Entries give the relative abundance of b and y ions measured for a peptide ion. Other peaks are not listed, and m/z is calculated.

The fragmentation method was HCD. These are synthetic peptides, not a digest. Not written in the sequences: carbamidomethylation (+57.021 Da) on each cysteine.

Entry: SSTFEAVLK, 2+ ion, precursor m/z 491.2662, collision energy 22
147.113 : 19 (y1+)
175.071 : 92 (b2+)
260.197 : 19 (y2+)
276.119 : 8 (b3+)
353.710 : 24 (y6++)
359.265 : 8 (y3+)
404.234 : 100 (y7++)
430.302 : 19 (y4+)
447.750 : 14 (y8++)
559.345 : 54 (y5+)
706.413 : 84 (y6+)
807.461 : 100 (y7+)
894.493 : 8 (y8+)

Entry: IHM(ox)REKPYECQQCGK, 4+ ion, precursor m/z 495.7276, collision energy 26
147.113 : 8 (y1+)
204.134 : 12 (y2+)
251.150 : 17 (b2+)
357.852 : 4 (b8+++)
364.165 : 46 (y3+)
390.660 : 17 (y6++)
400.866 : 17 (b9+++)
454.209 : 42 (b10+++)
476.208 : 4 (y11+++)
492.223 : 92 (y4+)
496.896 : 42 (b11+++)
528.242 : 4 (y12+++)
536.274 : 4 (b8++)
539.582 : 12 (b12+++)
577.253 : 33 (y13+++)
585.239 : 4 (y9++)
600.795 : 42 (b9++)
611.932 : 4 (b14+++)
620.282 : 38 (y5+)
622.940 : 100 (y14+++)
680.810 : 42 (b10++)
744.840 : 17 (b11++)
780.313 : 25 (y6+)
808.869 : 12 (b12++)

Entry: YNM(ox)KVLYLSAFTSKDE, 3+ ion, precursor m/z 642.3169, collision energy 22
148.060 : 18 (y1+)
263.087 : 9 (y2+)
363.669 : 27 (y6++)
391.182 : 18 (y3+)
442.703 : 18 (y8++)
464.733 : 27 (b7++)
478.214 : 36 (y4+)
499.245 : 9 (y9++)
521.276 : 45 (b8++)
564.792 : 36 (b9++)
579.262 : 82 (y5+)
600.310 : 36 (b10++)
673.844 : 9 (b11++)
726.330 : 100 (y6+)
765.396 : 18 (b6+)
797.368 : 36 (y7+)
884.400 : 64 (y8+)
928.460 : 27 (b7+)
1041.544 : 18 (b8+)

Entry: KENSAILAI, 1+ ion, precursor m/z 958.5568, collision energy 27
258.145 : 3 (b2+)
372.188 : 6 (b3+)
459.220 : 4 (b4+)
530.257 : 27 (b5+)
643.341 : 100 (b6+)
756.425 : 95 (b7+)
827.462 : 88 (b8+)

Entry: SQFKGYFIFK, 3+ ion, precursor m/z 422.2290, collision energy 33
147.113 : 59 (y1+)
204.136 : 1 (y3++)
216.098 : 32 (b2+)
277.670 : 1 (y4++)
294.181 : 100 (y2+)
363.166 : 2 (b3+)
407.265 : 30 (y3+)
451.760 : 12 (y7++)
491.261 : 1 (b4+)
525.295 : 4 (y8++)
548.283 : 7 (b5+)
554.334 : 22 (y4+)
711.346 : 6 (b6+)
717.397 : 6 (y5+)
774.419 : 49 (y6+)
858.414 : 3 (b7+)
902.513 : 9 (y7+)

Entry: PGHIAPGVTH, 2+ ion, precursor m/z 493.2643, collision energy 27
156.077 : 100 (y1+)
257.124 : 24 (y2+)
292.140 : 31 (b3+)
405.224 : 21 (b4+)
416.227 : 60 (y8++)
444.738 : 21 (y9++)
476.262 : 42 (b5+)
510.267 : 63 (y5+)
581.304 : 53 (y6+)
694.388 : 19 (y7+)
729.404 : 12 (b8+)
830.452 : 16 (b9+)